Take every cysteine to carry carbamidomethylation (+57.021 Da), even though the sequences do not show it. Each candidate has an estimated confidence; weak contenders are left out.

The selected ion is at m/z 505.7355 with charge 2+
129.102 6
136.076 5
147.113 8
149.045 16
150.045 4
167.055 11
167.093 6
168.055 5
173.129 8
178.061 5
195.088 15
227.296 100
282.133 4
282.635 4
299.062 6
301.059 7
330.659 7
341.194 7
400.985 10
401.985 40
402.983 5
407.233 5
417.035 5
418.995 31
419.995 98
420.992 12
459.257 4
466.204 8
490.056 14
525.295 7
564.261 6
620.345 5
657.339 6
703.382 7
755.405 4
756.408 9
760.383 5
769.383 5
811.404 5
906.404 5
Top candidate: NEM[Oxidation]NVM[Oxidation]LK
Estimated confidence: very likely
Theoretical neutral mass: 1009.4573 Da
Matched intensity: 6%
From protein: Inositol monophosphatase 1 (IMPA1, P29218)
Position in protein: 29-36
Protein's organism: Homo sapiens
Order taken from the database: N1-M3, N4-V5, M6-L7
What each peak is: 147.11 [y1] | 703.38 [y6-CH4SO] | 129.10 [y1-H2O] | 407.23 [y3] | 620.35 [y5]

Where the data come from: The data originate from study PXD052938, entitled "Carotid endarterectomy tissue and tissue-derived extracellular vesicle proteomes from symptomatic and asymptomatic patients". The sample analysed here came from Homo sapiens. The proteins had been digested by trypsin. The mass spectrometer used was Orbitrap Exploris 480, with HCD as the fragmentation method.